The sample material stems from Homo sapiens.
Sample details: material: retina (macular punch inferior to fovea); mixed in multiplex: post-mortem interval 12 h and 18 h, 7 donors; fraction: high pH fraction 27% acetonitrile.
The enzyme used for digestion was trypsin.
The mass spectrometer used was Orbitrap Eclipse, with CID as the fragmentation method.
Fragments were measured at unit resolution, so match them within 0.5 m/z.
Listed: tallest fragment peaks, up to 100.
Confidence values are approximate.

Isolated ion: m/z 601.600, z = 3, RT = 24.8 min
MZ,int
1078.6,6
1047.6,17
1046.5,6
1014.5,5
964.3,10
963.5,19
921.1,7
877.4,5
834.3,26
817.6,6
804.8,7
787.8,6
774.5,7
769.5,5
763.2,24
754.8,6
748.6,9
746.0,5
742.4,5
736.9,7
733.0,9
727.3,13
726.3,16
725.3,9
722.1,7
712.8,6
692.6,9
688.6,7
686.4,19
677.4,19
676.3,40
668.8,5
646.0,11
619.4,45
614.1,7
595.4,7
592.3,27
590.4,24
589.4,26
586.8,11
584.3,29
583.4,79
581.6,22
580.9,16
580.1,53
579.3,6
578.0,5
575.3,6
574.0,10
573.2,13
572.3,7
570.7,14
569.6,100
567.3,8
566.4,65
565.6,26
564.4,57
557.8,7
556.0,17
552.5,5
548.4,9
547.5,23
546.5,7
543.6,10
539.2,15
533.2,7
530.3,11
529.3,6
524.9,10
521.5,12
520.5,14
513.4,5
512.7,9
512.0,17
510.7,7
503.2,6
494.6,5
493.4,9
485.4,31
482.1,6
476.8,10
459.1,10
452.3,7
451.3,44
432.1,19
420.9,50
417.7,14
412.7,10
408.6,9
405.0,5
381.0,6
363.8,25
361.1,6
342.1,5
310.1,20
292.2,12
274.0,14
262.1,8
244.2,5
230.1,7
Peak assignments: 451.3 y1 +K[+304.2071], 566.4 y2 +D, 726.3 y3 +C[+57.0215], 363.8 y3++, 420.9 y4++ +N, 485.4 y5++ +E, 564.4 y7++ +SA, 686.4 y9++ +DE, 262.1 b2 +TC[+57.0215], 361.1 b3 +V, 432.1 b4 +A, 676.3 b6 +DE, 763.2 b7 +S, 834.3 b8 +A, 417.7 b8++, 963.5 b9 +E, 539.2 b10++ +N, 619.4 b11++ +C[+57.0215], 244.2 b2-H2O, 529.3 b5-H2O, 452.3 y1 M+1, 567.3 y2 M+1, 677.4 b6 M+1, 964.3 b9 M+1
Top hit: TC[+57.0215]VADESAENC[+57.0215]DK[+304.2071] - 99%
Mods: carbamidomethylation on C2, carbamidomethylation on C11 and a TMTpro tag on K13
Calculated mass: 1801.7783 Da
Bonds covered: 10 of 12
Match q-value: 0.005
Protein's organism: Homo sapiens
Observed mass: 1801.778 Da
Order taken from the database: T1-C2, D5-E6